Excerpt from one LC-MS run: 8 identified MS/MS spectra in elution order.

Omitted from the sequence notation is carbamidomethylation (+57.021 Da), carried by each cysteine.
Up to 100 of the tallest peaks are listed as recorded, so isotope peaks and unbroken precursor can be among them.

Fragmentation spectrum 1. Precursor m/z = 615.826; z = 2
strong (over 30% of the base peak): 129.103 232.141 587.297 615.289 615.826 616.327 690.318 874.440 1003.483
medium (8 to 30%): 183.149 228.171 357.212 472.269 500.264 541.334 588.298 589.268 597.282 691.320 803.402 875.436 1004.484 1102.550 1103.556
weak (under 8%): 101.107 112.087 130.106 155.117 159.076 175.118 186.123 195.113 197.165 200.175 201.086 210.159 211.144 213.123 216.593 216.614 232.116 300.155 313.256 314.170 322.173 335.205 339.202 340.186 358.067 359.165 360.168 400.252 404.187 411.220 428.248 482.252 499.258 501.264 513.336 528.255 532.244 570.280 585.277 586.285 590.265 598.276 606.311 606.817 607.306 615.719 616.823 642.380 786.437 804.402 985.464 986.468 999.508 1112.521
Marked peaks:
| m/z | ion |
|---|---|
| 101.107 | a1 |
| 112.087 | imm R-NH3 |
| 159.076 | internal TG |
| 175.118 | y1 |
| 200.175 | a2 |
| 201.086 | internal EA |
| 210.159 | b2-H2O |
| 211.144 | b2-NH3 |
| 228.171 | b2 |
| 232.141 | y2 |
| 300.155 | internal VEA |
| 314.170 | internal EAI |
| 339.202 | b3-H2O |
| 340.186 | b3-NH3 |
| 357.212 | b3 |
| 400.252 | a4 |
| 404.187 | y4 |
| 411.220 | b4-NH3 |
| 428.248 | b4 |
| 500.264 | b10++ |
| 513.336 | a5 |
| 532.244 | y5 |
| 541.334 | b5 |
| 589.268 | y6 |
| 606.817 | p-H2O++ |
| 607.306 | p-NH3++ |
| 615.826 | p++ |
| 616.327 | p++ M+1 |
| 616.823 | p++ M+2 |
| 642.380 | b6 |
| 690.318 | y7 |
| 691.320 | y7 M+1 |
| 803.402 | y8 |
| 804.402 | y8 M+1 |
| 874.440 | y9 |
| 875.436 | y9 M+1 |
| 985.464 | y10-H2O |
| 986.468 | y10-H2O M+1 |
| 999.508 | b10 |
| 1003.483 | y10 |
| 1004.484 | y10 M+1 |
| 1102.550 | y11 |
| 1103.556 | y11 M+1 |
Rank 1: KVEAITGQGN(+0.98)GR
ID confidence: confident

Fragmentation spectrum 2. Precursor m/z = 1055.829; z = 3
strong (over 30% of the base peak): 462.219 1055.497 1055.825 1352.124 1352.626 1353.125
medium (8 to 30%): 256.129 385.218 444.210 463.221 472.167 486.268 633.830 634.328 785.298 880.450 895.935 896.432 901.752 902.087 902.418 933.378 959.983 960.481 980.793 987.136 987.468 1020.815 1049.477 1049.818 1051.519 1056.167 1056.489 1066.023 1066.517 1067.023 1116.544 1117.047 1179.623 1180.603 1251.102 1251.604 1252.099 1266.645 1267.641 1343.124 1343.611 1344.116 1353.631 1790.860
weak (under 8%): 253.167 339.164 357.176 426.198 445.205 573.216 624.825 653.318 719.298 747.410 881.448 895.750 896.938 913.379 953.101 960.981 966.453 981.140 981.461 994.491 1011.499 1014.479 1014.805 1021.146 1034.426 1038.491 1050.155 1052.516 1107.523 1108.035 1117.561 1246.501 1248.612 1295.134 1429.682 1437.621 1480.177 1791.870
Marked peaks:
| m/z | ion |
|---|---|
| 253.167 | b2-NH3 |
| 256.129 | internal GPT |
| 357.176 | internal PGTT |
| 385.218 | b3 |
| 444.210 | y5-H2O |
| 462.219 | y5 |
| 463.221 | y5 M+1 |
| 472.167 | internal PGDSD |
| 486.268 | b4 |
| 624.825 | b13-H2O++ |
| 633.830 | b13++ |
| 634.328 | b13++ M+1 |
| 880.450 | b8 |
| 881.448 | b8 M+1 |
| 895.935 | b19++ |
| 896.432 | b19++ M+1 |
| 896.938 | b19++ M+2 |
| 933.378 | y10 |
| 959.983 | b20++ |
| 960.481 | b20++ M+1 |
| 960.981 | b20++ M+2 |
| 994.491 | b10 |
| 1034.426 | y11 |
| 1049.477 | p-H2O+++ |
| 1049.818 | p-H2O+++ M+1 |
| 1050.155 | p-H2O+++ M+2 |
| 1051.519 | b11 |
| 1052.516 | b11 M+1 |
| 1055.497 | p+++ |
| 1055.825 | p+++ M+1 |
| 1056.167 | p+++ M+2 |
| 1066.023 | b22++ |
| 1066.517 | b22++ M+1 |
| 1067.023 | b22++ M+2 |
| 1116.544 | b23++ |
| 1117.047 | b23++ M+1 |
| 1179.623 | b12 |
| 1246.501 | y13 |
| 1251.102 | b26++ |
| 1251.604 | b26++ M+1 |
| 1252.099 | b26++ M+2 |
| 1266.645 | b13 |
| 1267.641 | b13 M+1 |
| 1343.124 | b28-H2O++ |
| 1352.124 | b28++ |
| 1352.626 | b28++ M+1 |
| 1353.125 | b28++ M+2 |
| 1353.631 | b28++ M+3 |
| 1790.860 | b19 |
| 1791.870 | b19 M+1 |
Rank 1: LRDTPPAEGGGKSPGGPTDKPDTPGDSDPGTTS at M+1
ID confidence: fairly confident

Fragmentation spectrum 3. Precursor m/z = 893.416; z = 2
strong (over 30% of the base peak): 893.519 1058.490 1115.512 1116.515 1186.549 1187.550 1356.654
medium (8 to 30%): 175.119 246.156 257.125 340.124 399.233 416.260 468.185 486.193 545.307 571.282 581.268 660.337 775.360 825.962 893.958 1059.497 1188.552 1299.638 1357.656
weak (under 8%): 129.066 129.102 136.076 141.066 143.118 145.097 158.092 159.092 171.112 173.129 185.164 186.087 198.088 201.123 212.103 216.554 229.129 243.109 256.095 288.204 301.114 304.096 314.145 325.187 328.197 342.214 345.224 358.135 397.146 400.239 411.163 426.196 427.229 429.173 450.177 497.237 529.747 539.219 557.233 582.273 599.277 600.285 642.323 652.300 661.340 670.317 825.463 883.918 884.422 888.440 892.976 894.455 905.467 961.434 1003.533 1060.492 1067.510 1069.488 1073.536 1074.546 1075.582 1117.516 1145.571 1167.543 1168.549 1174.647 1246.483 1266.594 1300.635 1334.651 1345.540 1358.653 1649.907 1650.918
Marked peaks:
| m/z | ion |
|---|---|
| 129.066 | internal AG |
| 143.118 | internal GI-CO |
| 158.092 | y1-NH3 |
| 159.092 | imm W |
| 171.112 | internal GI |
| 175.119 | y1 |
| 186.087 | internal AGG |
| 229.129 | y2-NH3 |
| 243.109 | internal GGAG |
| 246.156 | y2 |
| 257.125 | internal AGGA |
| 301.114 | b4 |
| 328.197 | y3-NH3 |
| 340.124 | b5-H2O |
| 345.224 | y3 |
| 358.135 | b5 |
| 399.233 | y4-NH3 |
| 400.239 | y4-NH3 M+1 |
| 411.163 | b6-H2O |
| 416.260 | y4 |
| 429.173 | b6 |
| 468.185 | b7-H2O |
| 486.193 | b7 |
| 529.747 | y9++ |
| 545.307 | y5 |
| 571.282 | a8 |
| 581.268 | b8-H2O |
| 582.273 | b8-H2O M+1 |
| 599.277 | b8 |
| 600.285 | b8 M+1 |
| 642.323 | y6-H2O |
| 652.300 | b9-H2O |
| 660.337 | y6 |
| 661.340 | y6 M+1 |
| 670.317 | b9 |
| 775.360 | y7 |
| 883.918 | p-H2O++ |
| 884.422 | p-H2O++ M+1 |
| 961.434 | y8 |
| 1058.490 | y9 |
| 1059.497 | y9 M+1 |
| 1060.492 | y9 M+2 |
| 1115.512 | y10 |
| 1116.515 | y10 M+1 |
| 1117.516 | y10 M+2 |
| 1186.549 | y11 |
| 1187.550 | y11 M+1 |
| 1188.552 | y11 M+2 |
| 1299.638 | y12 |
| 1300.635 | y12 M+1 |
| 1356.654 | y13 |
| 1357.656 | y13 M+1 |
| 1358.653 | y13 M+2 |
Rank 1: GDAGGAGIAGPWDDEAVAR at M+1
ID confidence: confident

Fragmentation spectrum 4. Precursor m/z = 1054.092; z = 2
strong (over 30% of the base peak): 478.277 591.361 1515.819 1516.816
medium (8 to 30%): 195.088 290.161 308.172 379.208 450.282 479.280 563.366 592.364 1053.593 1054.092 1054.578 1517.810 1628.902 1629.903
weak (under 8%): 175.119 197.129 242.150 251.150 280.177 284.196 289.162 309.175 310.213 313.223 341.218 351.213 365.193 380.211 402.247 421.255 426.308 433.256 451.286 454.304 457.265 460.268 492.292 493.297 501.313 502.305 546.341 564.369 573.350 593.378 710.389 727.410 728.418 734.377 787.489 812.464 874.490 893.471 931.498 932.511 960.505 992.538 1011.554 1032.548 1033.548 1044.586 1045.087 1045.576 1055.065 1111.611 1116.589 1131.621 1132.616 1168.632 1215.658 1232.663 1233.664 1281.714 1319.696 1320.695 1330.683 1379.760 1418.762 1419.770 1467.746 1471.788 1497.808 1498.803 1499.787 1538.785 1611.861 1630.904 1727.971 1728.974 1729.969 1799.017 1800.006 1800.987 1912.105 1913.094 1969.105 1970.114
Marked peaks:
| m/z | ion |
|---|---|
| 175.119 | y1 |
| 195.088 | b2 |
| 197.129 | internal PV |
| 242.150 | internal GLA |
| 280.177 | a3 |
| 284.196 | internal LAV |
| 289.162 | y3 |
| 290.161 | b3-H2O |
| 308.172 | b3 |
| 309.175 | b3 M+1 |
| 310.213 | internal VIP |
| 341.218 | internal GLAV |
| 351.213 | a4 |
| 379.208 | b4 |
| 380.211 | b4 M+1 |
| 402.247 | y4 |
| 450.282 | a5 |
| 451.286 | a5 M+1 |
| 460.268 | b5-H2O |
| 478.277 | b5 |
| 479.280 | b5 M+1 |
| 501.313 | y5 |
| 563.366 | a6 |
| 564.369 | a6 M+1 |
| 573.350 | b6-H2O |
| 591.361 | b6 |
| 592.364 | b6 M+1 |
| 710.389 | y7-NH3 |
| 727.410 | y7 |
| 728.418 | y7 M+1 |
| 787.489 | b8 |
| 931.498 | y9 |
| 1032.548 | y10 |
| 1033.548 | y10 M+1 |
| 1044.586 | p-H2O++ |
| 1045.087 | p-H2O++ M+1 |
| 1053.593 | p++ |
| 1054.092 | p++ M+1 |
| 1131.621 | y11 |
| 1132.616 | y11 M+1 |
| 1232.663 | y12 |
| 1233.664 | y12 M+1 |
| 1319.696 | y13 |
| 1320.695 | y13 M+1 |
| 1379.760 | b14 |
| 1418.762 | y14 |
| 1419.770 | y14 M+1 |
| 1497.808 | y15-H2O |
| 1498.803 | y15-H2O M+1 |
| 1515.819 | y15 |
| 1516.816 | y15 M+1 |
| 1517.810 | y15 M+2 |
| 1628.902 | y16 |
| 1629.903 | y16 M+1 |
| 1630.904 | y16 M+2 |
| 1727.971 | y17 |
| 1728.974 | y17 M+1 |
| 1729.969 | y17 M+2 |
| 1799.017 | y18 |
| 1800.006 | y18 M+1 |
| 1912.105 | y19 |
| 1913.094 | y19 M+1 |
| 1969.105 | y20 |
| 1970.114 | y20 M+1 |
Rank 1: HGLAVIPVSTVTGFPEVLGGR at M+1
ID confidence: confident

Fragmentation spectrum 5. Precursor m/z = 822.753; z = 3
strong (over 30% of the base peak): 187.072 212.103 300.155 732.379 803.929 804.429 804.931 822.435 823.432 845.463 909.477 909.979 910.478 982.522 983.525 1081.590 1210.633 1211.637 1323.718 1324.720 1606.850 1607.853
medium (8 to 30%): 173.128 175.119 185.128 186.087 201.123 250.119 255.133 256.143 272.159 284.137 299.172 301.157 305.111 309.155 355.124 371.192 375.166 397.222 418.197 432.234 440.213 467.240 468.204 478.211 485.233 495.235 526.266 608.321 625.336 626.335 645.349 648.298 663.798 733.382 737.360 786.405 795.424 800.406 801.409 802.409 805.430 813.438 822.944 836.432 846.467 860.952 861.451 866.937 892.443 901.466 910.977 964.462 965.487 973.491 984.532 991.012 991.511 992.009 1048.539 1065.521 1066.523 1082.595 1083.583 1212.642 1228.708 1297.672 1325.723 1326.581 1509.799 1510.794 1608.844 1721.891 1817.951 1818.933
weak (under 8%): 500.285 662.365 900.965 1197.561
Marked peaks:
| m/z | ion |
|---|---|
| 173.128 | internal LS-CO |
| 175.119 | y1 |
| 185.128 | internal AL |
| 186.087 | internal AN |
| 187.072 | b2 |
| 201.123 | internal LS |
| 212.103 | internal PN |
| 256.143 | internal PW-CO |
| 272.159 | a3 |
| 284.137 | internal PW |
| 299.172 | internal LAN |
| 300.155 | b3 |
| 301.157 | b3 M+1 |
| 309.155 | internal PNP |
| 371.192 | b4 |
| 375.166 | internal NYP |
| 397.222 | internal PWI |
| 432.234 | y3 |
| 468.204 | b5-NH3 |
| 485.233 | b5 |
| 495.235 | internal PNPW |
| 526.266 | internal PWIE |
| 608.321 | internal PNPWI |
| 625.336 | internal PWIEV |
| 626.335 | internal PWIEV M+1 |
| 645.349 | y5 |
| 648.298 | b6 |
| 662.365 | y11++ |
| 732.379 | y6 |
| 733.382 | y6 M+1 |
| 737.360 | internal PNPWIE |
| 803.929 | y13++ |
| 804.429 | y13++ M+1 |
| 804.931 | y13++ M+2 |
| 805.430 | y13++ M+3 |
| 845.463 | y7 |
| 846.467 | y7 M+1 |
| 860.952 | y14++ |
| 861.451 | y14++ M+1 |
| 900.965 | y15-NH3++ |
| 901.466 | y15-NH3++ M+1 |
| 909.477 | y15++ |
| 909.979 | y15++ M+1 |
| 910.478 | y15++ M+2 |
| 910.977 | y15++ M+3 |
| 965.487 | y8-NH3 |
| 982.522 | y8 |
| 983.525 | y8 M+1 |
| 984.532 | y8 M+2 |
| 991.012 | y16++ |
| 991.511 | y16++ M+1 |
| 992.009 | y16++ M+2 |
| 1081.590 | y9 |
| 1082.595 | y9 M+1 |
| 1210.633 | y10 |
| 1211.637 | y10 M+1 |
| 1212.642 | y10 M+2 |
| 1323.718 | y11 |
| 1324.720 | y11 M+1 |
| 1325.723 | y11 M+2 |
| 1509.799 | y12 |
| 1510.794 | y12 M+1 |
| 1606.850 | y13 |
| 1607.853 | y13 M+1 |
| 1608.844 | y13 M+2 |
| 1817.951 | y15 |
Rank 1: DALANYPNPWIEVHLSNVWAR at M+1
ID confidence: confident

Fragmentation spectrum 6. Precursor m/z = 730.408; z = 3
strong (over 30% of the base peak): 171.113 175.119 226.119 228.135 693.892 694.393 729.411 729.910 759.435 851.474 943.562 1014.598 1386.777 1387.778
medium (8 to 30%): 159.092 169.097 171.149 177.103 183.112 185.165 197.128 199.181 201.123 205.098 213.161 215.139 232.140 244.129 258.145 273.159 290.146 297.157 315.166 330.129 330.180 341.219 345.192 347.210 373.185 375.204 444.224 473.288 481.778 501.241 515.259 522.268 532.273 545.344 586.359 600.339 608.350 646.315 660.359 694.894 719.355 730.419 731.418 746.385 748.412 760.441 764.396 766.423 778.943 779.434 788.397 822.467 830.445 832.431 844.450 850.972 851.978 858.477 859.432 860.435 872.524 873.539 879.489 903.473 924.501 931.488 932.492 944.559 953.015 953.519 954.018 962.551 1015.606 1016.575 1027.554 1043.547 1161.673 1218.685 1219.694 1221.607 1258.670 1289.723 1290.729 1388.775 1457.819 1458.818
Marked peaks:
| m/z | ion |
|---|---|
| 171.113 | b2 |
| 226.119 | internal PAG |
| 228.135 | internal GIG |
| 244.129 | internal GSV |
| 258.145 | y2-H2O |
| 297.157 | internal APAG |
| 315.166 | internal GSVA |
| 341.219 | b4 |
| 373.185 | internal PAGF |
| 375.204 | internal GIGF |
| 444.224 | internal PAGFA |
| 515.259 | internal PAGFAA |
| 545.344 | y4 |
| 660.359 | y5 |
| 693.892 | y13++ |
| 694.393 | y13++ M+1 |
| 694.894 | y13++ M+2 |
| 759.435 | y6 |
| 760.441 | y6 M+1 |
| 778.943 | y15++ |
| 822.467 | y16++ |
| 850.972 | y17++ |
| 851.474 | y17++ M+1 |
| 851.978 | y17++ M+2 |
| 872.524 | y7 |
| 924.501 | y18++ |
| 943.562 | y8 |
| 944.559 | y8 M+1 |
| 953.015 | y19++ |
| 953.519 | y19++ M+1 |
| 954.018 | y19++ M+2 |
| 1014.598 | y9 |
| 1015.606 | y9 M+1 |
| 1027.554 | b12 |
| 1161.673 | y10 |
| 1218.685 | y11 |
| 1219.694 | y11 M+1 |
| 1289.723 | y12 |
| 1290.729 | y12 M+1 |
| 1386.777 | y13 |
| 1387.778 | y13 M+1 |
| 1388.775 | y13 M+2 |
| 1457.819 | y14 |
| 1458.818 | y14 M+1 |
Rank 1: IGIGFGSVAPAGFAALVDRLEK at M+1
ID confidence: confident

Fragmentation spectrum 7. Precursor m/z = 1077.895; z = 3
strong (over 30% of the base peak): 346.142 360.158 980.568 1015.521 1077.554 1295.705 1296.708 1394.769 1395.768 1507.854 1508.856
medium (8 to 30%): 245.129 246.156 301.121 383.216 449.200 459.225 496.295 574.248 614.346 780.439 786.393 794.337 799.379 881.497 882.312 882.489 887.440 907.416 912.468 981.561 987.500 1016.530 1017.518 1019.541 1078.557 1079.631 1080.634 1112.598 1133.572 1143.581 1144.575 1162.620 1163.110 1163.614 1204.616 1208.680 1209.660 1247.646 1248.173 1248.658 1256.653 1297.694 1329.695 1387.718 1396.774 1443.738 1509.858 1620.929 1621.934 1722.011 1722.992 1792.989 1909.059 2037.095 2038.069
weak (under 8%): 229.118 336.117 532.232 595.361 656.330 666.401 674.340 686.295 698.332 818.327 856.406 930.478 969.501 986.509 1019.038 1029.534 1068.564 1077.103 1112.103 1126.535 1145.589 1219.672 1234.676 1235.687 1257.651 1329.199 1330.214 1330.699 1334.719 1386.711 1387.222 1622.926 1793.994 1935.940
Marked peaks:
| m/z | ion |
|---|---|
| 229.118 | internal LD |
| 245.129 | internal ML |
| 246.156 | y2 |
| 336.117 | internal DYG |
| 346.142 | b3 |
| 360.158 | internal MLD |
| 383.216 | y3 |
| 449.200 | internal LDYG |
| 459.225 | b4 |
| 496.295 | y4 |
| 574.248 | b5 |
| 595.361 | y5 |
| 666.401 | y6 |
| 780.439 | y7 |
| 794.337 | b7 |
| 881.497 | y8 |
| 907.416 | b8 |
| 980.568 | y9 |
| 1019.038 | y19++ |
| 1019.541 | y19++ M+1 |
| 1068.564 | y20++ |
| 1077.554 | p+++ |
| 1079.631 | y10 |
| 1080.634 | y10 M+1 |
| 1112.103 | y21++ |
| 1112.598 | y21++ M+1 |
| 1162.620 | y22++ |
| 1208.680 | y11 |
| 1295.705 | y12 |
| 1296.708 | y12 M+1 |
| 1329.199 | y25++ |
| 1329.695 | y25++ M+1 |
| 1386.711 | y26++ |
| 1387.222 | y26++ M+1 |
| 1387.718 | y26++ M+2 |
| 1394.769 | y13 |
| 1395.768 | y13 M+1 |
| 1396.774 | y13 M+2 |
| 1507.854 | y14 |
| 1508.856 | y14 M+1 |
| 1509.858 | y14 M+2 |
| 1620.929 | y15 |
| 1621.934 | y15 M+1 |
| 1622.926 | y15 M+2 |
| 1722.011 | y16 |
| 1792.989 | y17 |
| 1793.994 | y17 M+1 |
| 1935.940 | b18 |
| 2037.095 | y19 |
Rank 1: DVMLDYGITSVEDATLLVSEVVTNAVLHAR at M+1
ID confidence: confident

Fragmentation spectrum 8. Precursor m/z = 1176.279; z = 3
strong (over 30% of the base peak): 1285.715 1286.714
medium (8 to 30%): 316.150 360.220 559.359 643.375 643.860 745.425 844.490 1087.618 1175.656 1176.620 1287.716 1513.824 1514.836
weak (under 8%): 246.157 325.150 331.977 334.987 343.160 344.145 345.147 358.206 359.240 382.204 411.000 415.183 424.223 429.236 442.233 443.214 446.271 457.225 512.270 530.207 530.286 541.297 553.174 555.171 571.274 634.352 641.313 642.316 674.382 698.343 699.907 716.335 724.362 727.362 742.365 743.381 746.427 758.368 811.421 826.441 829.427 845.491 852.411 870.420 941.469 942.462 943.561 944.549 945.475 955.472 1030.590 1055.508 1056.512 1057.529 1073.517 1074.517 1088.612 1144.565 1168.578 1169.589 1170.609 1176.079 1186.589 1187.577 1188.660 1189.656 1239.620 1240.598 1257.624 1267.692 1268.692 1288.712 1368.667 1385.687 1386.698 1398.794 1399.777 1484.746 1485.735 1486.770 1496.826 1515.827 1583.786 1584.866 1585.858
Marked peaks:
| m/z | ion |
|---|---|
| 246.157 | y2 |
| 316.150 | b3 |
| 343.160 | internal PTGS |
| 344.145 | internal LDD |
| 345.147 | internal LDD M+1 |
| 359.240 | y3 |
| 415.183 | internal EGLD |
| 429.236 | b4 |
| 442.233 | internal ELAQ |
| 443.214 | internal VLDD |
| 446.271 | y4 |
| 512.270 | b5-H2O |
| 530.286 | b5 |
| 541.297 | internal PTGSVV |
| 559.359 | y5 |
| 634.352 | y13-H2O++ |
| 641.313 | b6-H2O |
| 642.316 | b6-H2O M+1 |
| 674.382 | y6 |
| 698.343 | b7-H2O |
| 699.907 | y14++ |
| 745.425 | y7 |
| 746.427 | y7 M+1 |
| 811.421 | b8-H2O |
| 829.427 | b8 |
| 844.490 | y8 |
| 845.491 | y8 M+1 |
| 943.561 | y9 |
| 1030.590 | y10 |
| 1055.508 | b10-H2O |
| 1056.512 | b10-H2O M+1 |
| 1073.517 | b10 |
| 1074.517 | b10 M+1 |
| 1087.618 | y11 |
| 1088.612 | y11 M+1 |
| 1168.578 | b11-H2O |
| 1169.589 | b11-H2O M+1 |
| 1186.589 | b11 |
| 1188.660 | y12 |
| 1189.656 | y12 M+1 |
| 1239.620 | b12-H2O |
| 1257.624 | b12 |
| 1267.692 | y13-H2O |
| 1268.692 | y13-H2O M+1 |
| 1285.715 | y13 |
| 1286.714 | y13 M+1 |
| 1287.716 | y13 M+2 |
| 1288.712 | y13 M+3 |
| 1368.667 | b13-NH3 |
| 1385.687 | b13 |
| 1386.698 | b13 M+1 |
| 1398.794 | y14 |
| 1484.746 | b14 |
| 1513.824 | y15 |
| 1514.836 | y15 M+1 |
| 1515.827 | y15 M+2 |
| 1584.866 | y16 |
| 1585.858 | y16 M+1 |
Rank 1: SDLLTEGLDELAQVLDDLADLPTGSVVADLSIAR at M+2
ID confidence: confident

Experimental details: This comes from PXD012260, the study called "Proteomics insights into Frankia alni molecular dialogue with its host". Derived from Frankia alni ACN14a. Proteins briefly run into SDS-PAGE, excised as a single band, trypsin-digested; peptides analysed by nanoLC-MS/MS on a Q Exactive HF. The sample: strain: ACN14a. Peptides were produced with trypsin as the protease.